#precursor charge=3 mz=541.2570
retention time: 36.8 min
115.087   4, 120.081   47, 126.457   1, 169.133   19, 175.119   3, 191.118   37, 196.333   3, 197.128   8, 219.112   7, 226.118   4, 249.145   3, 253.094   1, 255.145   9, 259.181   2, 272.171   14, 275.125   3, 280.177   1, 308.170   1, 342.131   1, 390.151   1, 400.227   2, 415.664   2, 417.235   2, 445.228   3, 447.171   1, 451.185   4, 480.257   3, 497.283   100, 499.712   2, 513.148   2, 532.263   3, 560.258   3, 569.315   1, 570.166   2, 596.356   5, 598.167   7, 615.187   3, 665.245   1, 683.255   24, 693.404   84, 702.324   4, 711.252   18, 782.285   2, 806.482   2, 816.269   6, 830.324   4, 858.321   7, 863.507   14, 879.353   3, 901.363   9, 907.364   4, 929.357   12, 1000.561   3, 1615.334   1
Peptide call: AFC[Trioxidation]DHHGIPVPQPR
Confidence: very likely, 90%
PTMs: trioxidation on C3 | Monoisotopic mass: 1620.7467 Da | Mass error: +1.5 ppm | Intensity explained: 79% | Bond coverage: 11 of 13
Marked peaks:
m/z 120.081: F immonium
m/z 169.133: int(PV-CO)
m/z 175.119: y1
m/z 191.118: a2
m/z 197.128: int(PV)
m/z 219.112: b2
m/z 226.118: int(PQ)
m/z 249.145: y4²⁺
m/z 253.094: int(DH)
m/z 255.145: y2-NH3
m/z 272.171: y2
m/z 275.125: int(HH)
m/z 308.170: int(HGI)
m/z 390.151: int(DHH)
m/z 400.227: y3
m/z 445.228: int(HHGI)
m/z 447.171: int(DHHG)
m/z 480.257: y4-NH3
m/z 497.283: y4
m/z 569.315: y10²⁺
m/z 596.356: y5
m/z 693.404: y6
m/z 702.324: y12²⁺
m/z 806.482: y7
m/z 816.269: b7
m/z 863.507: y8
m/z 901.363: a8
m/z 929.357: b8
m/z 1000.561: y9

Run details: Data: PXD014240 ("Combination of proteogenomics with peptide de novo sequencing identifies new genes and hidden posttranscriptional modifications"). Species: Sordaria macrospora. Sample conditions: strain: R19027 (wild type); genotype: wild type; genome: PRJNA391581; material: mycelium; time: 7 days; medium: BMM liquid medium; method: trypsin digestion, pH 8. Enzyme used for proteolysis: trypsin.